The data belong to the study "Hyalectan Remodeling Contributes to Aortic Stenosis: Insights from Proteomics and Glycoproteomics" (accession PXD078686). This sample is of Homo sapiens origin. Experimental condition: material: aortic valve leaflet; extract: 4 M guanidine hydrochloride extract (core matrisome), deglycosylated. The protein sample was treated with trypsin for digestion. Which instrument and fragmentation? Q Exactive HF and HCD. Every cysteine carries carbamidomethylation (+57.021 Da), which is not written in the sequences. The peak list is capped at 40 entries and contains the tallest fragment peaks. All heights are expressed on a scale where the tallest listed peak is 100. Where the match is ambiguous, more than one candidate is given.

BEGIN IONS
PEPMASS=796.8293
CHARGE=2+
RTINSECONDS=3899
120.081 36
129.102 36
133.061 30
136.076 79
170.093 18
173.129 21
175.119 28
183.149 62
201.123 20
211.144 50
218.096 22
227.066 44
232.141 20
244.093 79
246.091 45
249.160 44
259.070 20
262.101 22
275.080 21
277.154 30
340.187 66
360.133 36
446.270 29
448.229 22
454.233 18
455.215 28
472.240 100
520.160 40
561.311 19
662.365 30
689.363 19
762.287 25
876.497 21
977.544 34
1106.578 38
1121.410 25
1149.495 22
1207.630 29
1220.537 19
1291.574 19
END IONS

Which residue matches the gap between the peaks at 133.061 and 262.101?
The gap equals 129.040 and corresponds to glutamate (E), which has a residue mass of 129.043.

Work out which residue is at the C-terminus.
Asparagine (N).

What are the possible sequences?
NMNCIEMGGNPLEN - 99%

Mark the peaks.
133.061 is y(1), 218.096 is a(2), 244.093 is y(2)-H2O, 246.091 is b(2), 262.101 is y(2), 340.187 is int PLE, 360.133 is b(3), 454.233 is y(4)-H2O, 455.215 is y(4)-NH3, 472.240 is y(4), 520.160 is b(4), 762.287 is b(6), 1121.410 is b(10)

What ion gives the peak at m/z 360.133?
The ion observed at m/z 360.133 is b(3). It represents the first 3 residues (NMN), charge 1+.

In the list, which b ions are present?
b2, b3, b4, b6 and b10.

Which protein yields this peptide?
Biglycan (BGN, P21810), residues 184 to 197.